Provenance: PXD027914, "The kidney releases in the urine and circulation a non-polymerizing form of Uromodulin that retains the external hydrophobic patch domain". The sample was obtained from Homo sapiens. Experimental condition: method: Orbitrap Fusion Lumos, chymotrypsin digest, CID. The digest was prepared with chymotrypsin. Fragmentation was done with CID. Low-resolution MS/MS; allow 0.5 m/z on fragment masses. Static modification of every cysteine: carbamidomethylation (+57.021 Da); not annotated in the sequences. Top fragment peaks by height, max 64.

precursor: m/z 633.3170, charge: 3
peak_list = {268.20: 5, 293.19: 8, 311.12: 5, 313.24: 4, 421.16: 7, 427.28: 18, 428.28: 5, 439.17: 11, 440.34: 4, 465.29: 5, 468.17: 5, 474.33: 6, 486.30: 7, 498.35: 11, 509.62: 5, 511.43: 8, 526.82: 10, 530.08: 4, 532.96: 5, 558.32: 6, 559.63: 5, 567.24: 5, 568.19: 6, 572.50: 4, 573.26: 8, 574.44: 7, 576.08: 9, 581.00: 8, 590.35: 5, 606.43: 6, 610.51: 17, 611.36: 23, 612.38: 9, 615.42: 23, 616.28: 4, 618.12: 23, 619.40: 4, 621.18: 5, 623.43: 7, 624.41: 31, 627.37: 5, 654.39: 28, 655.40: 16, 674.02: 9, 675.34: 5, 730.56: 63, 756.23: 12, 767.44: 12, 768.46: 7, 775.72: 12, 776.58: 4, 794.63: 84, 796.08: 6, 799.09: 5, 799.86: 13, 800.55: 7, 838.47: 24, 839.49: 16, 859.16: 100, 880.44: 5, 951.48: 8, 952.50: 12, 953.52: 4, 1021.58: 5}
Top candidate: NPKFMETVAEKALQEY
Reliability: 0.99
Chemical formula: C85H132N20O27S
Intensity explained: 43%
Cleavages seen: 8 of 15
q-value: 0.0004
Protein match: Clusterin (CLU, P10909)
Location: 427-442
Precursor neutral mass: 1896.929 Da
Stretches of unproven order: N1-M5, E6-V8, E10-K11
Labelled peaks: 859.16 is b15(2+) | 794.63 is b14(2+) | 730.56 is b13(2+) | 618.12 is b5 | 439.17 is y3 | 674.02 is b12(2+) | 293.19 is y2-H2O | 573.26 is b15(3+) | 951.48 is y8 | 421.16 is y3-H2O | 623.43 is y5 | 474.33 is b8(2+) | 880.44 is y7 | 311.12 is y2 | 440.34 is y3 13C